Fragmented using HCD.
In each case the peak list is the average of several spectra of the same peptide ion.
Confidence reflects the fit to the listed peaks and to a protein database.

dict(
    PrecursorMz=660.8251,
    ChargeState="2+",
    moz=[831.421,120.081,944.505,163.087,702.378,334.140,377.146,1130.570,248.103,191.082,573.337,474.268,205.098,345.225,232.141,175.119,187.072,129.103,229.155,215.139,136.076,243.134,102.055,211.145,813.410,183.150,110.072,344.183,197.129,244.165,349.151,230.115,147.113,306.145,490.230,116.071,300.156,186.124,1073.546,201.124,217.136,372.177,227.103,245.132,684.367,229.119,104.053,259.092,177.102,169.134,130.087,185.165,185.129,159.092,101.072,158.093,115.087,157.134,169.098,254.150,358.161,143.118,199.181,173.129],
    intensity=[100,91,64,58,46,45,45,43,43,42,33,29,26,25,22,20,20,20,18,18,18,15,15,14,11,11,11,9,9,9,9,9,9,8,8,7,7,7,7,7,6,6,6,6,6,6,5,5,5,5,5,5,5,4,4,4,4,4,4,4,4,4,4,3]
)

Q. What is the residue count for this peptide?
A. Residues: 11.

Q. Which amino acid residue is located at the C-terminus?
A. That is arginine (R).

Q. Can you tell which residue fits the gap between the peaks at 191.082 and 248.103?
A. The distance between the peaks is 57.021, which fits the residue mass of glycine (G), 57.021.

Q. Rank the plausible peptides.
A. [Carbamyl]-FGEIEEVELGR
ID confidence: confident

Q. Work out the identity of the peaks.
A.
imm. E: 102.06
imm. F: 120.08
y1-NH3: 158.09
a1: 163.09
y1: 175.12
int. GE: 187.07
b1: 191.08
int. EV-CO: 201.12
int. EI-CO: 215.14
int. EV: 229.12
y2: 232.14
int. EI: 243.13
b2: 248.10
int. EE: 259.09
int. GEI: 300.16
y3: 345.23
a3: 349.15
int. EEV: 358.16
int. EIE: 372.18
b3: 377.15
y4: 474.27
b4: 490.23
y5: 573.34
y6-H2O: 684.37
y6: 702.38
y7-H2O: 813.41
y7: 831.42
y8: 944.51
y9: 1073.55
y10: 1130.57

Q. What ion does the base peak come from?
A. m/z 831.421, ion y7, the last 7 residues (EEVELGR), charge 1+.

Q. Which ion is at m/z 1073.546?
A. That's y9 at m/z 1073.546, in other words the last 9 residues (EIEEVELGR), charge 1+.

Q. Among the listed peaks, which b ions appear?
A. b1, b2, b3 and b4.

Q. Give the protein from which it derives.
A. Dihydrolipoyllysine-residue acetyltransferase component of pyruvate dehydrogenase complex (aceF, P06959), residues 397 to 407.